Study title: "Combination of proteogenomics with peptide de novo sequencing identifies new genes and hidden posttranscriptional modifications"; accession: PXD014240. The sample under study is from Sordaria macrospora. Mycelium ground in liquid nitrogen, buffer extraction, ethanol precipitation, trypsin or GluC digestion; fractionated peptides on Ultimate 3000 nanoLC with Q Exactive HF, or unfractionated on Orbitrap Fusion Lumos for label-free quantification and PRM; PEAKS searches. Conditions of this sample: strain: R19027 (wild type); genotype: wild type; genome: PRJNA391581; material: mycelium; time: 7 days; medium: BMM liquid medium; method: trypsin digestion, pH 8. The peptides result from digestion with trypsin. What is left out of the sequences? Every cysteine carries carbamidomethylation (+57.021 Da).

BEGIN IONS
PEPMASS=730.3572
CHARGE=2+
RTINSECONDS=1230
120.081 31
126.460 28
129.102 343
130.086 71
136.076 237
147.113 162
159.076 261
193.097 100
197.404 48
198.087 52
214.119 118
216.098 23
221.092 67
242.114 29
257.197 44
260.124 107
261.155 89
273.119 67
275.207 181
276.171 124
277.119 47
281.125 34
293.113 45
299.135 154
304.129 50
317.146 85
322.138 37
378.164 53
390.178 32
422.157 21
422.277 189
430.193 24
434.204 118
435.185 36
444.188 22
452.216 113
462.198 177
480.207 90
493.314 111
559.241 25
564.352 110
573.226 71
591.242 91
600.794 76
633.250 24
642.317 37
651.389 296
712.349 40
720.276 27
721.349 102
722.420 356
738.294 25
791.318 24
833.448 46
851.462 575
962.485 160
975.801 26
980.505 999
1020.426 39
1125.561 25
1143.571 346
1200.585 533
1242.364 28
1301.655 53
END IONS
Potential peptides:
1. TGTGYEEASAAFKK - 99%
PTMs: none; Calculated mass: 1458.6991 Da; Share of listed intensity explained: 87%; Protein match: TOM70 protein (SMACR_07824, A0A8S8ZQ78); Residues: 315-328; Neutral mass: 1458.700 Da
Fragment annotation:
immonium F	120.081
y1-H2O	129.102
y1-NH3	130.086
immonium Y	136.076
y1	147.113
b2	159.076
int(GY-CO)	193.097
int(GTG-H2O)	198.087
int(GTG)	216.098
int(GY)	221.092
b3-H2O	242.114
y2-H2O	257.197
b3	260.124
y2	275.207
int(FK)	276.171
int(YE)	293.113
b4-H2O	299.135
int(TGY-H2O)	304.129
b4	317.146
int(TGY)	322.138
int(YEE)	422.157
y3	422.277
a5	452.216
b5-H2O	462.198
b5	480.207
y4	493.314
y5	564.352
b6-H2O	591.242
y11^2	600.794
y12-H2O^2	642.317
y6	651.389
b7-H2O	720.276
prec-H2O^2	721.349
y7	722.420
b7	738.294
b8-H2O	791.318
y8-H2O	833.448
y8	851.462
y9-H2O	962.485
y9	980.505
b11-H2O	1020.426
y10-H2O	1125.561
y10	1143.571
y11	1200.585